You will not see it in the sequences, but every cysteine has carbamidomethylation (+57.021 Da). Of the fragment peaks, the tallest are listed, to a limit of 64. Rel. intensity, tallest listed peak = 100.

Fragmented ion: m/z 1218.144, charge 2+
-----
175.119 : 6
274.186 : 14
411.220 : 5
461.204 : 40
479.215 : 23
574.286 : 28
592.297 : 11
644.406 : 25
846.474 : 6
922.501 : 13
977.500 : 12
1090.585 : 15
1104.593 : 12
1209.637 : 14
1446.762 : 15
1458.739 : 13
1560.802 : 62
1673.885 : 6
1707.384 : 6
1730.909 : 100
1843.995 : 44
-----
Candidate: LDYSILGLNNLELMSDKLEVR 99%
Modified residues: none | Formula: C107H179N27O35S | Organism: Pseudomonas putida | Precursor neutral mass: 2434.273 Da | Stretches of unproven order: L1-S4, N10-E12, S15-D16, K17-E19
Peak assignments:
-----
175.119 : 6 y1+
274.186 : 14 y2+
411.220 : 5 ?
461.204 : 40 b4-H2O+
479.215 : 23 b4+
574.286 : 28 b5-H2O+
592.297 : 11 b5+
644.406 : 25 y5+
846.474 : 6 y7+
922.501 : 13 y16++
977.500 : 12 y8+
1090.585 : 15 y9+
1104.593 : 12 ?
1209.637 : 14 p-NH3++
1446.762 : 15 y12+
1458.739 : 13 ?
1560.802 : 62 y13+
1673.885 : 6 y14+
1707.384 : 6 ?
1730.909 : 100 y15+
1843.995 : 44 y16+
-----

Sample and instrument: Sample: Pseudomonas putida KT2440. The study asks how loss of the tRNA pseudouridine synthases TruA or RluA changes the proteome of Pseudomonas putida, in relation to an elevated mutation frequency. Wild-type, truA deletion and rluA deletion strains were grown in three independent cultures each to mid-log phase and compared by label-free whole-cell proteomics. Experimental condition: strain: PaW85 (KT2440 isogenic); material: whole cells; genotype: truA deletion; medium: M9 glucose + casamino acids; time: mid-log phase. Cleaved with trypsin. Run on LTQ Orbitrap XL.